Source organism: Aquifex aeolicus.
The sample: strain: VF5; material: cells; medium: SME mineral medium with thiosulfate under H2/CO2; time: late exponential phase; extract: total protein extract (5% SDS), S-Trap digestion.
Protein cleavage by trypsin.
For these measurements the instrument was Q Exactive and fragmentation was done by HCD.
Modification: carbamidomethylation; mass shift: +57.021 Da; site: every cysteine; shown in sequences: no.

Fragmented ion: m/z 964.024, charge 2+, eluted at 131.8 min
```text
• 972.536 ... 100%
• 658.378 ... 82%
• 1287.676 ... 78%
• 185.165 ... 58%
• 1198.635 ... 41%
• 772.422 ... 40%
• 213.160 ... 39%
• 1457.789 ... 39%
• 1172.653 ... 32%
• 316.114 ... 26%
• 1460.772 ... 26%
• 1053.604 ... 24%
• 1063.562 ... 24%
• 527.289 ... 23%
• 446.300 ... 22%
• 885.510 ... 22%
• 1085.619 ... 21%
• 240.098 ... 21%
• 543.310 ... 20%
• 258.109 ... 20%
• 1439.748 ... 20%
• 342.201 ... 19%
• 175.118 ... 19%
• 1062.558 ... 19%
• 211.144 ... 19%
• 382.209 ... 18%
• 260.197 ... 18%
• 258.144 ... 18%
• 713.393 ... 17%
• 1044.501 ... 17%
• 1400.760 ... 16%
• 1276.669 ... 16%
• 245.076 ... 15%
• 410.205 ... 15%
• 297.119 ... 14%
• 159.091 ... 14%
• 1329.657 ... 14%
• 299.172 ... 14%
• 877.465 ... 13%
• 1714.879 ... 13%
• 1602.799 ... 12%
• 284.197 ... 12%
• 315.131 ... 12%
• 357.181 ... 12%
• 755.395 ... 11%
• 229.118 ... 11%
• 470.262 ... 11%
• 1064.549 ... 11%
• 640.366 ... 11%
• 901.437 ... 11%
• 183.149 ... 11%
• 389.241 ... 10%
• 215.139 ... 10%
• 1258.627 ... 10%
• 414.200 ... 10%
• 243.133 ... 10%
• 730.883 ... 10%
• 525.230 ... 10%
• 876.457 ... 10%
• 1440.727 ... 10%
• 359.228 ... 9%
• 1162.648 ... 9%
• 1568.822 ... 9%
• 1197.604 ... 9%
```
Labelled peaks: 260.197 is y2 +LK; 446.300 is y4 +SV; 658.378 is y6 +PD; 772.422 is y7 +N; 885.510 is y8 +L; 972.536 is y9 +S; 1085.619 is y10 +I; 543.310 is y10^2; 1172.653 is y11 +S; 1287.676 is y12 +D; 1400.760 is y13 +I; 1457.789 is y14 +G; 1714.879 is y16 +EQ; 213.160 is b2 +LV; 342.201 is b3 +E; 470.262 is b4 +Q; 527.289 is b5 +G; 640.366 is b6 +I; 755.395 is b7 +D; 1568.822 is y15-NH3; 185.165 is a2; 229.118 is internal VE; 240.098 is internal EQ-H2O; 258.109 is internal EQ; 297.119 is internal EQG-H2O; 299.172 is internal QGI; 315.131 is internal EQG; 414.200 is internal VEQG
What it could be: {"LVEQGIDSISLNPDSVLK": "99%"}
PTMs: none
Matched intensity: 59%
Source protein: Phosphoenolpyruvate synthase (ppsA, O67899)
Protein positions: 823-840
Organism: Aquifex aeolicus
Observed mass: 1926.033 Da
Residues whose order the peaks leave open: L1-V2, P13-D14, S15-V16, L17-K18